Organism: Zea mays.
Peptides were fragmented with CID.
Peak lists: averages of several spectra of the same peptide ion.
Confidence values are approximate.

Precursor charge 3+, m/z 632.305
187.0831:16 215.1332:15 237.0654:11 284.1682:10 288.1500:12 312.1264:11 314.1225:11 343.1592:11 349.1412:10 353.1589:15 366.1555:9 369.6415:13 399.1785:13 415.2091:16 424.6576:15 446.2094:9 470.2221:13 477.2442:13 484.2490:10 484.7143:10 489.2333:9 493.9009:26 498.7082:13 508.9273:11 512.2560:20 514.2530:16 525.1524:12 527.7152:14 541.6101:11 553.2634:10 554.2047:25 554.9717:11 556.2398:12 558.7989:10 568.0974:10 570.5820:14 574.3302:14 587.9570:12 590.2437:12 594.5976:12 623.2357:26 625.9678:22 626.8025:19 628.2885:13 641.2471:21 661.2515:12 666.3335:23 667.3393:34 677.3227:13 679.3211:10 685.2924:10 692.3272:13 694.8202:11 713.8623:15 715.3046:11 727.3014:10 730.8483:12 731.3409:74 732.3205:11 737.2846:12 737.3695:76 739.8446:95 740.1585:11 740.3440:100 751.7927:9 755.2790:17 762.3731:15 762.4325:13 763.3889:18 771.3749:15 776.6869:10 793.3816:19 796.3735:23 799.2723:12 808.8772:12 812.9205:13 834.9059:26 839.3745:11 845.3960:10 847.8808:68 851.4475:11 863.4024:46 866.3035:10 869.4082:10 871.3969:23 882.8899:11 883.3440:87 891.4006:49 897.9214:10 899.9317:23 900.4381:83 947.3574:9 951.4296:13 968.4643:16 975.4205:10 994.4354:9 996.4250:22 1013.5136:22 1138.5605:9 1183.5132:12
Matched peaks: 284.17 = y2 +HK | 415.21 = y3 +M | 512.26 = y4 +P | 863.40 = y7 +N[Deamidated]HV | 553.26 = y9 2+ +LE | 626.80 = y10 2+ +F | 739.84 = y12 2+ +PE | 847.88 = y14 2+ +SE | 891.40 = y15 2+ +S | 594.60 = y15 3+ | 288.15 = b3 +LSS | 514.25 = b5 +EP | 692.33 = b12 2+ | 731.34 = y6-NH3 | 975.42 = y8-NH3 | 730.85 = y12-H2O 2+ | 839.37 = y14-NH3 2+ | 882.89 = y15-NH3 2+ | 399.18 = b4-H2O | 732.32 = b13-NH3 2+ | 366.16 = internal-PMH | 740.34 = y12 2+ isotope
Likeliest peptide: LSSEPEFLEN[Deamidated]HVPMHK (firm)
Modified residues: deamidation on N10
Intensity explained: 33%
Residues the ladder does not order: L8-E9, N10-V12, H15-K16